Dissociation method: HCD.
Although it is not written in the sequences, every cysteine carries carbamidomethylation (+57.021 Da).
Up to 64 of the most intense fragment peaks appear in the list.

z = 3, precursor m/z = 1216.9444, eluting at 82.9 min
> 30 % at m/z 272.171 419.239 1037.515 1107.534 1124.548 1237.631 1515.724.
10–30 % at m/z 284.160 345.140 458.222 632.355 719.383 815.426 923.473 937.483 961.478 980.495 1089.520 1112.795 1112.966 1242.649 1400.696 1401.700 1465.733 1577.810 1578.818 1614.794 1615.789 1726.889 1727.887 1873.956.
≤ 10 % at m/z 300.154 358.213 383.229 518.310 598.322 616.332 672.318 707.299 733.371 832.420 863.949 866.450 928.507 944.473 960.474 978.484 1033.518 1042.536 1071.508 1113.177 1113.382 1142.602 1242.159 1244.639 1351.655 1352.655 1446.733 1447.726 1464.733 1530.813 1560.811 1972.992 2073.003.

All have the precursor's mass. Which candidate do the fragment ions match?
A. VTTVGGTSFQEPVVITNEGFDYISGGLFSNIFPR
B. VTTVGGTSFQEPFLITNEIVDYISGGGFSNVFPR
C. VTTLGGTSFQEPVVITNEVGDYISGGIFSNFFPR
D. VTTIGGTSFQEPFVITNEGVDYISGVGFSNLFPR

Option B.

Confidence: 99%
Fragment matches: y2 at 272.171 | y3 at 419.239 | y4 at 518.310 | y5 at 632.355 | y6 at 719.383 | y7 at 866.450 | y8 at 923.473 | y9 at 980.495 | y10 at 1037.515 | y11 at 1124.548 | y12 at 1237.631 | y13 at 1400.696 | y14 at 1515.724 | y15 at 1614.794 | y16 at 1727.887 | b7 at 616.332 | b10 at 978.484 | b11 at 1107.534 | b13 at 1351.655 | b14 at 1464.733 | b15 at 1577.810 | y30-H2O^2 at 1615.789 | b3-H2O at 284.160 | b4-H2O at 383.229 | b7-H2O at 598.322 | b9-H2O at 832.420 | b10-H2O at 960.474 | b11-H2O at 1089.520 | b14-H2O at 1446.733 | b14-NH3 at 1447.726 | b15-NH3 at 1560.811 | internal TNE at 345.140 | internal PFL at 358.213 | internal ITNE at 458.222 | b13 M+1 at 1352.655 | y13 M+1 at 1401.700 | b14 M+1 at 1465.733 | b15 M+1 at 1578.818